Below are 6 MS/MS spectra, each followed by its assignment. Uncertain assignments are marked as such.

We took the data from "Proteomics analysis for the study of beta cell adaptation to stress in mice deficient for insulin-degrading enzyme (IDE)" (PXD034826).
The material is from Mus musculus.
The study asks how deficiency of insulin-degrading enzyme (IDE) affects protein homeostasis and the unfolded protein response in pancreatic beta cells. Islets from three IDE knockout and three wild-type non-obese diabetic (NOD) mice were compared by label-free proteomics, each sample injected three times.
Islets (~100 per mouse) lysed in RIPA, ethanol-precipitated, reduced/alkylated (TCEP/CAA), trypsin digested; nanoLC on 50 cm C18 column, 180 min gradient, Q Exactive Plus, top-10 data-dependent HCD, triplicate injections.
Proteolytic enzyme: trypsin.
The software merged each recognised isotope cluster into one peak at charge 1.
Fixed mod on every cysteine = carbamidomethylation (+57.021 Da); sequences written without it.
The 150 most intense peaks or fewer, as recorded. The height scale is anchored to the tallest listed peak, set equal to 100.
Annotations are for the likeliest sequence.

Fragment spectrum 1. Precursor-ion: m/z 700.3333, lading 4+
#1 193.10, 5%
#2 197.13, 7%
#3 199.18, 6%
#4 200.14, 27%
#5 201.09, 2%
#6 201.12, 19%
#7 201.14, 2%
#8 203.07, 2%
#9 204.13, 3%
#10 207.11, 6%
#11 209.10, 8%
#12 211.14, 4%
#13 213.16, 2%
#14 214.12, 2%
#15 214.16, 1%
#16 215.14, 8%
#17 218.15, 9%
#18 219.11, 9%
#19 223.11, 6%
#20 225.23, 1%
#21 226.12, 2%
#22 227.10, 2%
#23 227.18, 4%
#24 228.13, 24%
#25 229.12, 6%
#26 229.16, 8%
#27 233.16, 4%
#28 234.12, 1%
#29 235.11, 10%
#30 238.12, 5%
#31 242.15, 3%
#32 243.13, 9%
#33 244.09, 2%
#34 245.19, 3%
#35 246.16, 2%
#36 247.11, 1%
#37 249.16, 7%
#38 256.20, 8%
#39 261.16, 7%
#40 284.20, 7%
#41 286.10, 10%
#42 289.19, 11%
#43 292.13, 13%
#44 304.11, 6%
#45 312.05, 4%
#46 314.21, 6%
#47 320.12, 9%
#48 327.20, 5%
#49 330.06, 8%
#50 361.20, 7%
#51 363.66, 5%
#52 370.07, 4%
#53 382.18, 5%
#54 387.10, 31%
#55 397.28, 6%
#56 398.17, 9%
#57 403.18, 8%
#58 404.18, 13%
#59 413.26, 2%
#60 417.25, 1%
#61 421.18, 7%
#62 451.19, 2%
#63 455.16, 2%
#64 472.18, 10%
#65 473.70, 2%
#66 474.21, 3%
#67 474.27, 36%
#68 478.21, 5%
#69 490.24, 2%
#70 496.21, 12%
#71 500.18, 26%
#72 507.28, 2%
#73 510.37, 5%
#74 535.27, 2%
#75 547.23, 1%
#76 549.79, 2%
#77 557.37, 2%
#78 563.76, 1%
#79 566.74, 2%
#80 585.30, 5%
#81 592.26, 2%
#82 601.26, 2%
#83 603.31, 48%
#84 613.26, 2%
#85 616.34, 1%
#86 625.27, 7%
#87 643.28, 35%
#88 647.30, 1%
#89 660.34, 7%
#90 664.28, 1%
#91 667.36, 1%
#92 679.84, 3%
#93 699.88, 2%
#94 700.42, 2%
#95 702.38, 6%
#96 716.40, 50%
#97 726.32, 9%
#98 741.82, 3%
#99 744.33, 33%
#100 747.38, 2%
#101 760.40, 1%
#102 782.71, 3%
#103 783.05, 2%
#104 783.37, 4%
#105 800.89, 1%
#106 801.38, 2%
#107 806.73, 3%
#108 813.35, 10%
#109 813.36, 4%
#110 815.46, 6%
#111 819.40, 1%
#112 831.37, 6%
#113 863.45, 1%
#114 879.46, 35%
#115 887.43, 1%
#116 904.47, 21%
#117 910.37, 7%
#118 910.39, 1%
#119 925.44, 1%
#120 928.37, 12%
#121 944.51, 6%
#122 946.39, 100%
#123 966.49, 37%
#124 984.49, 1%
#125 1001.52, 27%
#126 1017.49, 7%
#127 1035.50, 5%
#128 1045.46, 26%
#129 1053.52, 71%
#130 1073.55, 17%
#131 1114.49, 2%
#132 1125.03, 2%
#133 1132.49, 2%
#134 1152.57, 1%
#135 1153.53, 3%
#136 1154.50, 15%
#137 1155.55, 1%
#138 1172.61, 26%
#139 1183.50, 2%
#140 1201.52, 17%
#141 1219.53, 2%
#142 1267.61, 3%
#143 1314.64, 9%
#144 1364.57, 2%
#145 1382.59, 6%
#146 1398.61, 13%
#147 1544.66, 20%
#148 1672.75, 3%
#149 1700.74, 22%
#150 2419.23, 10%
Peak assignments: {"361.20": "y2", "490.24": "y3", "660.34": "y5", "904.47": "y7", "1001.52": "y8", "549.79": "y9++", "1125.03": "y21++", "219.11": "b2", "382.18": "b3", "1544.66": "b15", "1700.74": "b17", "984.49": "y8-NH3", "1672.75": "a17"}
Sequence: FAYAPSALEGSPSLDVGPPPFGLEWR plus a calcium ion in place of two protons (+37.947 Da), site not determined 40%

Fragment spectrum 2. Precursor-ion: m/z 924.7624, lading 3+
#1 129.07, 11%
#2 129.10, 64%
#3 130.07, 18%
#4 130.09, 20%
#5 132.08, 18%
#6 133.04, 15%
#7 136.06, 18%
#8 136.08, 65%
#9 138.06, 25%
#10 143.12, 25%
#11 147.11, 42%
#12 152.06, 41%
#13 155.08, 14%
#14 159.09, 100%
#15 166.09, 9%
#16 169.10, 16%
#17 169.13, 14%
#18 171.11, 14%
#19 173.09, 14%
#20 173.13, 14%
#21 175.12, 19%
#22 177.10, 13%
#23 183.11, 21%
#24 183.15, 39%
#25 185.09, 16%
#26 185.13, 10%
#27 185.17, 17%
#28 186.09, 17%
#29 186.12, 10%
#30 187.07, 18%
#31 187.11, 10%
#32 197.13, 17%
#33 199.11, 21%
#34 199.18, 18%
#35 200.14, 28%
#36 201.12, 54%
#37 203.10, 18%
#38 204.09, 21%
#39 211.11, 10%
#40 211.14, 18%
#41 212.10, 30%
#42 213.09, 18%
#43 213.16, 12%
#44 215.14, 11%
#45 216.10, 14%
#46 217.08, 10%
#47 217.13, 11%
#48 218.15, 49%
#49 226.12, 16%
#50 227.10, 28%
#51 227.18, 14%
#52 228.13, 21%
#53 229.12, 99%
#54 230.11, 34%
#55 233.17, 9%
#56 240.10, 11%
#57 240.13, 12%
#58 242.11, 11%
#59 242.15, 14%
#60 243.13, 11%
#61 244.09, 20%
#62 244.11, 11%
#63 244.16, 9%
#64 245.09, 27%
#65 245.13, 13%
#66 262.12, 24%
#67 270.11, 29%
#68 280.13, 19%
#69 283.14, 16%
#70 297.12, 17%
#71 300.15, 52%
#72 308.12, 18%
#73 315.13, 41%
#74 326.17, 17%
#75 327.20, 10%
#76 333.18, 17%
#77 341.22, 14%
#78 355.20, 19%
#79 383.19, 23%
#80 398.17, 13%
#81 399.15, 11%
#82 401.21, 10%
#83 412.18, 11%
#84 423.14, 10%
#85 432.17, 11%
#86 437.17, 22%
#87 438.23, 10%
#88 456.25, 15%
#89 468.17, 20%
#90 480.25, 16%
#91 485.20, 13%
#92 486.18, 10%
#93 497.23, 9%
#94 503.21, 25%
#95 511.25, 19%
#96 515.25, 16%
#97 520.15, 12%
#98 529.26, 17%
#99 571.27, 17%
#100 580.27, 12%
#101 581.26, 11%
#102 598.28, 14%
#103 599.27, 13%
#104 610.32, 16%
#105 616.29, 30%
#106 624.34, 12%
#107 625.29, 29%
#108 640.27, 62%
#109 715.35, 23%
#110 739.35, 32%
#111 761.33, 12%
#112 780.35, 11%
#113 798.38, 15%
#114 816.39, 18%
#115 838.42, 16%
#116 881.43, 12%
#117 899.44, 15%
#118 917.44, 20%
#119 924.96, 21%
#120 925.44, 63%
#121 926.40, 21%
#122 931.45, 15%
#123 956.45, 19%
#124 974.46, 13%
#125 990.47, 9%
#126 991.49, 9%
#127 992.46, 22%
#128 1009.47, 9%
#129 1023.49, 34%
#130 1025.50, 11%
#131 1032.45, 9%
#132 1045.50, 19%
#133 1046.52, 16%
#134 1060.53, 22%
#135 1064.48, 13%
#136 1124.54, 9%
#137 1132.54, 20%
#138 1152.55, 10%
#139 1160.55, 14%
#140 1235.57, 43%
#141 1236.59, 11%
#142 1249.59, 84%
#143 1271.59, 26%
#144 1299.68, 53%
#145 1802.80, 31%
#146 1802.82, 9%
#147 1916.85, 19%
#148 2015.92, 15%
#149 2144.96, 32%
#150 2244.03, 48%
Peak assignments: {"147.11": "y1", "218.15": "y2", "333.18": "y3", "480.25": "y4", "640.27": "y5", "739.35": "y6", "838.42": "y7", "1023.49": "y9", "1152.55": "y10", "1249.59": "y11", "625.29": "y11++", "1802.80": "y16", "1916.85": "y17", "2015.92": "y18", "2144.96": "y19", "2244.03": "y20", "229.12": "b2", "300.15": "b3", "401.21": "b4", "529.26": "b5", "129.10": "y1-H2O", "130.09": "y1-NH3", "200.14": "y2-H2O", "616.29": "y11-H2O++", "1064.48": "y19-NH3++", "211.11": "b2-H2O", "383.19": "b4-H2O", "511.25": "b5-H2O", "610.32": "b6-H2O", "201.12": "a2", "297.12": "internal EGQ-H2O", "315.13": "internal EGQ", "327.20": "internal QVV", "412.18": "internal PEGQ", "423.14": "internal CFD", "456.25": "internal QVEV", "133.04": "immonium C(cam)"}
Sequence: IDATQVEVNPFGETPEGQVVCFDAK and a sodium ion in place of a proton (+21.982 Da), position not fixed by the fragments 90%
Species: Mus musculus

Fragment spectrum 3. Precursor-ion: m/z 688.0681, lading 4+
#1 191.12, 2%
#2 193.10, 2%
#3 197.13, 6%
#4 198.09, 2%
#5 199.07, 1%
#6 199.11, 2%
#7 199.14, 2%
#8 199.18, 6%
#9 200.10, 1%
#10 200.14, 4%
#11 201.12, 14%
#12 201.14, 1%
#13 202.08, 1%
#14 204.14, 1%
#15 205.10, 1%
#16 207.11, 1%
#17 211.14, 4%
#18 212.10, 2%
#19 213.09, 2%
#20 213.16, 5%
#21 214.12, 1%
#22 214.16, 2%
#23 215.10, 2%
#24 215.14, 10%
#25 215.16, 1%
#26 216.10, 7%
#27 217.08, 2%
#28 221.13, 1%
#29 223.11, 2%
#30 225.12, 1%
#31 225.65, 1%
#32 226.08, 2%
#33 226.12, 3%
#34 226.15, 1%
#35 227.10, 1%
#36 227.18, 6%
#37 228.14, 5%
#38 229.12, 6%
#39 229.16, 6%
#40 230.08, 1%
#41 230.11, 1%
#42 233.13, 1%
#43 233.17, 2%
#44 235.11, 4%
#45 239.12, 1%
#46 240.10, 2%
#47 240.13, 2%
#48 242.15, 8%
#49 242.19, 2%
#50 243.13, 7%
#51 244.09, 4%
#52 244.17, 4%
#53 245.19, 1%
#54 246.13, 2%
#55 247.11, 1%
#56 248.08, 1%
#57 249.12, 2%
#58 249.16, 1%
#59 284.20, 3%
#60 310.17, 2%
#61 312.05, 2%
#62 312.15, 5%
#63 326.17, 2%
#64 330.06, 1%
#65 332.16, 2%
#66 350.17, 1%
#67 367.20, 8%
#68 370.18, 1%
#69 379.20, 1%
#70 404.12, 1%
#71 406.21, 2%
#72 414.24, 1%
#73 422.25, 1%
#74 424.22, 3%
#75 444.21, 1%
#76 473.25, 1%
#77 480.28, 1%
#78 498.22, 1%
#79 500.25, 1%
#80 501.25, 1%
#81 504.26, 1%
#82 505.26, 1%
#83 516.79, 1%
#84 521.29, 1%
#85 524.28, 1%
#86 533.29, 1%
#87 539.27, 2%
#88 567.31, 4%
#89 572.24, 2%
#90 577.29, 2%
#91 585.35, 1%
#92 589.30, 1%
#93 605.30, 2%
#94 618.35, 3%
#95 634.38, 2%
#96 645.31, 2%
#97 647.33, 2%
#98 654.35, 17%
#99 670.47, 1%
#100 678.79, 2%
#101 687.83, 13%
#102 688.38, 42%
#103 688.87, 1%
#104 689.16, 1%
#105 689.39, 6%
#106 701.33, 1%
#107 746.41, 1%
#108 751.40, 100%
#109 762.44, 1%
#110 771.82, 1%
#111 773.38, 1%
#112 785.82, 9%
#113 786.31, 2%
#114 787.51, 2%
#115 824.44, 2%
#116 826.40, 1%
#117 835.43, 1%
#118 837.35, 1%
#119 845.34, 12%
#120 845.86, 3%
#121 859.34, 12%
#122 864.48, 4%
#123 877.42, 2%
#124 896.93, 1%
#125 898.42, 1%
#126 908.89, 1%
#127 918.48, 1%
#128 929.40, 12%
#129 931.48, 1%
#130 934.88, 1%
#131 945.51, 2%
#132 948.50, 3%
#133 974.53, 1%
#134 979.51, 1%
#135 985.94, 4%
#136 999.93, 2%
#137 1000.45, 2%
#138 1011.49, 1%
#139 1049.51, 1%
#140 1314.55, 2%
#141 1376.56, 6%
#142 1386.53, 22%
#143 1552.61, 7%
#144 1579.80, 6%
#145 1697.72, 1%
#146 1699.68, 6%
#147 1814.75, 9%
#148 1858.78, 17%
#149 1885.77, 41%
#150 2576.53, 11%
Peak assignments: {"310.17": "y2", "367.20": "y3", "480.28": "y4", "567.31": "y5", "654.35": "y6", "751.40": "y7", "864.48": "y8", "516.79": "y10++", "244.09": "b2", "404.12": "b3", "845.34": "b8", "1386.53": "b12", "1814.75": "b16", "1885.77": "b17", "350.17": "y3-NH3", "918.48": "y9-NH3", "226.08": "b2-H2O", "1552.61": "b14-H2O", "1699.68": "b15-H2O", "216.10": "a2", "200.10": "internal AGA", "201.12": "internal SL", "207.11": "internal SF-CO", "211.14": "internal LP", "215.14": "internal LE-CO", "225.12": "internal LE-H2O", "235.11": "internal SF", "242.15": "internal GAL", "243.13": "internal LE", "332.16": "internal PSF", "605.30": "internal PSSLGY"}
Sequence: NECLEAGALFQDPSFPALPSSLGYK with a calcium ion in place of two protons (+37.947 Da); the site is not settled 40%

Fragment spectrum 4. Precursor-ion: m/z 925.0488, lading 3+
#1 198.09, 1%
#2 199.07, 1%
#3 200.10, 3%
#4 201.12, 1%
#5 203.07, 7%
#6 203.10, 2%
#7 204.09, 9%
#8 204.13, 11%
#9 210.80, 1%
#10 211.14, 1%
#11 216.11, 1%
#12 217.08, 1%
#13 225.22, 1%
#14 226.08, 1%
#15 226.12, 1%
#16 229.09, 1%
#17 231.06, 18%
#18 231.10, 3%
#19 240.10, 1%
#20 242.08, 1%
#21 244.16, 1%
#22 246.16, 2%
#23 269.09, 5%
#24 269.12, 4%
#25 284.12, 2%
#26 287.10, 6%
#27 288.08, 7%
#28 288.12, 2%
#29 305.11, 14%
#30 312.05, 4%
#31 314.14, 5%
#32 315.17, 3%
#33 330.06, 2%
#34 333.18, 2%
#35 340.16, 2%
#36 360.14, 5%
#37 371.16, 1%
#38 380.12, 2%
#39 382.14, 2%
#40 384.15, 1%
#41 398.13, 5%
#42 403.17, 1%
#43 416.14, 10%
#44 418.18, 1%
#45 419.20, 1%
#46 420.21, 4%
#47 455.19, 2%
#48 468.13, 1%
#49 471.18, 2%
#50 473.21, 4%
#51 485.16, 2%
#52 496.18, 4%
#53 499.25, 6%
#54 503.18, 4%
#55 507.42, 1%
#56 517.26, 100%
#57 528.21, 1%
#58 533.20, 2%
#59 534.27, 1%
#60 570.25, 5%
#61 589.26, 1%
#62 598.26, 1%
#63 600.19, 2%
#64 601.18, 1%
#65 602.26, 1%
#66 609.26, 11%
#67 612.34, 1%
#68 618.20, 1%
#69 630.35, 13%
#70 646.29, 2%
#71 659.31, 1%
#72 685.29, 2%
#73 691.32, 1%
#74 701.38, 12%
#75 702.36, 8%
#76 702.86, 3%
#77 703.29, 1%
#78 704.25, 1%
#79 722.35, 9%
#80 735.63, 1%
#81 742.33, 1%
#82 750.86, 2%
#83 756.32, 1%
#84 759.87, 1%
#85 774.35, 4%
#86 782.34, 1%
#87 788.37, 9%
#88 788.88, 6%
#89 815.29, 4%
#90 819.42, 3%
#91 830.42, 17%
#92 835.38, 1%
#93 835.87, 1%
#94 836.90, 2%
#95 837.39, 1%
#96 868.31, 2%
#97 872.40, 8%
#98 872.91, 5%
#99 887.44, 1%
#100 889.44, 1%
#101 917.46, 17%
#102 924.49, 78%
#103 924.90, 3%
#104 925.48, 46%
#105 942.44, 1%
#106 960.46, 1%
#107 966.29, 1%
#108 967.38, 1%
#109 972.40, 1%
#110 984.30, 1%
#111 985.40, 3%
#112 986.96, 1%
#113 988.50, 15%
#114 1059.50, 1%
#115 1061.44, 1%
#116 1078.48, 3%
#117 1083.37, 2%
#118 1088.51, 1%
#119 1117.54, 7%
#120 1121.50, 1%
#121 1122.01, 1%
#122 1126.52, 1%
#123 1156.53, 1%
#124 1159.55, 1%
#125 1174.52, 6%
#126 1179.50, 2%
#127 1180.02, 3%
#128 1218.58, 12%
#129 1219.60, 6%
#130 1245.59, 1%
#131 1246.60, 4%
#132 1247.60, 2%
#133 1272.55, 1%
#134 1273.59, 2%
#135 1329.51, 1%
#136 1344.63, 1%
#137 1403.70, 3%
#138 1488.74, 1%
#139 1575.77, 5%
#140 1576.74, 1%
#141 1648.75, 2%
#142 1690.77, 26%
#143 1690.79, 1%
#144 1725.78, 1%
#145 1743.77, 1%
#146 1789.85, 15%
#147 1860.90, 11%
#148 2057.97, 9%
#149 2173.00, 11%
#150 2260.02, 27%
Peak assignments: {"204.13": "y2", "333.18": "y3", "420.21": "y4", "517.26": "y5", "630.35": "y6", "701.38": "y7", "830.42": "y8", "917.46": "y9", "988.50": "y10", "1117.54": "y11", "1218.58": "y12", "1403.70": "y14", "702.36": "y14++", "759.87": "y15++", "1575.77": "y16", "788.37": "y16++", "1690.77": "y17", "1789.85": "y18", "1860.90": "y19", "1078.48": "y21++", "1179.50": "y23++", "231.06": "b2", "288.08": "b3", "416.14": "b4", "503.18": "b5", "618.20": "b6", "984.30": "b9", "1083.37": "b10", "315.17": "y3-H2O", "499.25": "y5-H2O", "612.34": "y6-H2O", "750.86": "y15-H2O++", "836.90": "y17-H2O++", "2057.97": "y21-H3PO4", "2173.00": "y22-H3PO4", "2260.02": "y23-H3PO4", "398.13": "b4-H2O", "485.16": "b5-H2O", "600.19": "b6-H2O", "601.18": "b6-NH3", "815.29": "b8-H3PO4", "966.29": "b9-H2O", "985.40": "b10-H3PO4", "203.07": "a2", "199.07": "internal SE-H2O", "200.10": "internal QA", "203.10": "internal TE-CO", "211.14": "internal LP", "217.08": "internal SE", "231.10": "internal TE", "314.14": "internal PSE", "371.16": "internal PSEG", "837.39": "y17-H2O++ iso1"}
Sequence: DDGQSDS(ph)QAVDGDGKTEASEALPSEGK 98%
Elemental formula: C106H170N31O54P | Share of listed intensity explained: 56% | Cleavages seen: 22 of 26 | Species: Mus musculus | Order taken from the database: S7-Q8, G14-K15, G26-K27

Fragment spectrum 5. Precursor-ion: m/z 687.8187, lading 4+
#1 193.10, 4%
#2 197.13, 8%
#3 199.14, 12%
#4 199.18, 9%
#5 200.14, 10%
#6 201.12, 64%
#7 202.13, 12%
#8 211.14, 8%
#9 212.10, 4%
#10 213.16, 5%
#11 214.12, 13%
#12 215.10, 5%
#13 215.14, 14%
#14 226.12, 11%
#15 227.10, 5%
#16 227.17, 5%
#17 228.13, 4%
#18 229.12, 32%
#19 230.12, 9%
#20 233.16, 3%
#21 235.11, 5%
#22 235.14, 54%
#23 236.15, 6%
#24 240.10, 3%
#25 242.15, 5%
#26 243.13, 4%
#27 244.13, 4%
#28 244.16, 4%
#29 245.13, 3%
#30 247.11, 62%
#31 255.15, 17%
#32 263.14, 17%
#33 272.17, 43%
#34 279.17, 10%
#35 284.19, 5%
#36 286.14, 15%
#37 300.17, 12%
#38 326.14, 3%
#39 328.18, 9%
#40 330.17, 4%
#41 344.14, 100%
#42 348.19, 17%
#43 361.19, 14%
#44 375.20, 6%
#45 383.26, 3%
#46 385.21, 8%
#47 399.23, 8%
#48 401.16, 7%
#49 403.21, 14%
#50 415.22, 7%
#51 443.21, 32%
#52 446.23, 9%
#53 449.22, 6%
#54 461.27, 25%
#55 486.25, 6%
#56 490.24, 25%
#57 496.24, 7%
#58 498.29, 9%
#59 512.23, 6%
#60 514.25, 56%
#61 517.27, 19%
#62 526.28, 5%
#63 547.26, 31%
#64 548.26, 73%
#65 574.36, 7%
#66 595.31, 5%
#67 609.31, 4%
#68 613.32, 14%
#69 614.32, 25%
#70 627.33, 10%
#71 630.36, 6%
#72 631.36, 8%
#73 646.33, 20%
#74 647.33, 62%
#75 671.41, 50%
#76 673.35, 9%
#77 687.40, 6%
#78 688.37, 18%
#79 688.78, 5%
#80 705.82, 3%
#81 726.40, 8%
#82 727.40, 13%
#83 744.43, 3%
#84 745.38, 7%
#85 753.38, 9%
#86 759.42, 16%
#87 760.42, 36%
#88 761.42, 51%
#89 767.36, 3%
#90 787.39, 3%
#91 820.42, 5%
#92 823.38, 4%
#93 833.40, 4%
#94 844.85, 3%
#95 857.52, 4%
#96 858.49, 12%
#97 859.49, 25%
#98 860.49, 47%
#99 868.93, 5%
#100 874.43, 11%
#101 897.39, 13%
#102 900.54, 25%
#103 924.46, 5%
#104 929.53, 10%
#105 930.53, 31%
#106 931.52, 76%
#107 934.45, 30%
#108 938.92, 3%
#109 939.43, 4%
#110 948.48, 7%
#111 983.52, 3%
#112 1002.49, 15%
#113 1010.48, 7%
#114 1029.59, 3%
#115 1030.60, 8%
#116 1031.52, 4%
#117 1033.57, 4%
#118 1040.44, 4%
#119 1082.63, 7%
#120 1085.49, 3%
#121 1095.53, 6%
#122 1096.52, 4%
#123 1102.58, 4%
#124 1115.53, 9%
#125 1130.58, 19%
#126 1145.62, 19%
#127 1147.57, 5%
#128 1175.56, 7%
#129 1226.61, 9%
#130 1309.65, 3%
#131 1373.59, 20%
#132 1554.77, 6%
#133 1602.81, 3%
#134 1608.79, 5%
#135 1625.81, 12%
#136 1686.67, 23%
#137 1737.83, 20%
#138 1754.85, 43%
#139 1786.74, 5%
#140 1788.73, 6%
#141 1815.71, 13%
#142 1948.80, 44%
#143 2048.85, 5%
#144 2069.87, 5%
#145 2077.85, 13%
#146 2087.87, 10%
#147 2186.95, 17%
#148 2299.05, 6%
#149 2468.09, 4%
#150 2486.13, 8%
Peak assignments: {"348.19": "y3", "461.27": "y4", "574.36": "y5", "671.41": "y6", "705.82": "y12++", "2087.87": "y17", "2186.95": "y18", "2486.13": "y20", "263.14": "b2", "449.22": "b3", "1948.80": "b15", "2077.85": "b16", "244.13": "y2-NH3", "279.17": "y5-NH3++", "2069.87": "y17-H2O", "2468.09": "y20-H2O", "245.13": "b2-H2O", "235.14": "a2", "236.15": "a2 iso1"}
Sequence: YVWLVYEQEQPLSCDEPILSNK with a calcium ion in place of two protons (+37.947 Da) (unlocalised) 40%

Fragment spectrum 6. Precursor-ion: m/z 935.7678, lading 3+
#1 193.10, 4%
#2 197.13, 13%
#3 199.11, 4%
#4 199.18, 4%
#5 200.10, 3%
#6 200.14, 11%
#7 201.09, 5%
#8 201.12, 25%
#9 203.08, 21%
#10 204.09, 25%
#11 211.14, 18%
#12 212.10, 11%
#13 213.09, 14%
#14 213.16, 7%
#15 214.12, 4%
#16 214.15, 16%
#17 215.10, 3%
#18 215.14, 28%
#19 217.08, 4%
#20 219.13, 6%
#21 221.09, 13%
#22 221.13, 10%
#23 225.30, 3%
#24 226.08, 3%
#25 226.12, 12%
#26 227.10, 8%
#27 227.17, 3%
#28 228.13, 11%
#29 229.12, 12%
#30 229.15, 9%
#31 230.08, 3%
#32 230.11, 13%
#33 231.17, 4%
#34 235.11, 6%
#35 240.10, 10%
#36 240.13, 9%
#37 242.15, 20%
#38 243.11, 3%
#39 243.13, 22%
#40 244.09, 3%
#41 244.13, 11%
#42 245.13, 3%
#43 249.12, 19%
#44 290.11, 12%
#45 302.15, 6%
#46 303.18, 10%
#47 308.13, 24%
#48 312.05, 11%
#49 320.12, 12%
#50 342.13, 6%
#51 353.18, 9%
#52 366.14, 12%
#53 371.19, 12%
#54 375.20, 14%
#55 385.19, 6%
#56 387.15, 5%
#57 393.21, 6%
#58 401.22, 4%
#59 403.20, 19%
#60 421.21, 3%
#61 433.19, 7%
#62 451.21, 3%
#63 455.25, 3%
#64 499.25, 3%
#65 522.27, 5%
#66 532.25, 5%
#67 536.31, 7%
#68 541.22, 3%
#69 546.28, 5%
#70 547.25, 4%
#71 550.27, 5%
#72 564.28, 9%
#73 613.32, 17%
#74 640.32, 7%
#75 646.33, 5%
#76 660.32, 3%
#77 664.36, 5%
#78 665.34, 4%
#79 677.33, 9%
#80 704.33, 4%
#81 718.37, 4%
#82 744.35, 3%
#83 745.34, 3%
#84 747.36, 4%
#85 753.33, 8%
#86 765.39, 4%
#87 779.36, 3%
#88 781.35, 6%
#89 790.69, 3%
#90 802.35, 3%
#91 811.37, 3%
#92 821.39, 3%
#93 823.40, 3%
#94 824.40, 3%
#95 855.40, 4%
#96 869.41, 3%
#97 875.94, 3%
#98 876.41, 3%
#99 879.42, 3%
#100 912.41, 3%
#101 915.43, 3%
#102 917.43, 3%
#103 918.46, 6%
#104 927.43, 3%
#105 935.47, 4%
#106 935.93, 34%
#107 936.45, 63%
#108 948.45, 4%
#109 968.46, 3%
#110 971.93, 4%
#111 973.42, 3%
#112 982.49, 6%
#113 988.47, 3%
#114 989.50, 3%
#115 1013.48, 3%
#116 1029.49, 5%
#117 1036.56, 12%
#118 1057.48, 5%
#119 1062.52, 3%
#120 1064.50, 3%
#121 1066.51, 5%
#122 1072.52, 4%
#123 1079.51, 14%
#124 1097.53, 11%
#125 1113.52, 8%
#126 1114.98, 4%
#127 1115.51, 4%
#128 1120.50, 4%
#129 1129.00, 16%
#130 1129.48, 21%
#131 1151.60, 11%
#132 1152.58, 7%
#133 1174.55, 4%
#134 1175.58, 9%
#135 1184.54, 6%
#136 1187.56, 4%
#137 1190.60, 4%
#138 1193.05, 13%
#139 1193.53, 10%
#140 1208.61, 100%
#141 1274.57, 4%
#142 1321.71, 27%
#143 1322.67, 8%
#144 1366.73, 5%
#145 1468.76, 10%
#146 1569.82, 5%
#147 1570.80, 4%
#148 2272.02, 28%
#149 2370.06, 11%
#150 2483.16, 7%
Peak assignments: {"982.49": "y8", "971.93": "y17++", "2272.02": "y20", "1193.05": "y21++", "221.09": "b2", "308.13": "b3", "421.21": "b4", "1184.54": "y21-NH3++", "203.08": "b2-H2O", "290.11": "b3-H2O", "403.20": "b4-H2O", "193.10": "a2", "393.21": "a4"}
Sequence: YGSIIDTIYQASGSTIDWTYSQGIK plus a calcium ion in place of two protons (+37.947 Da), site not determined 40%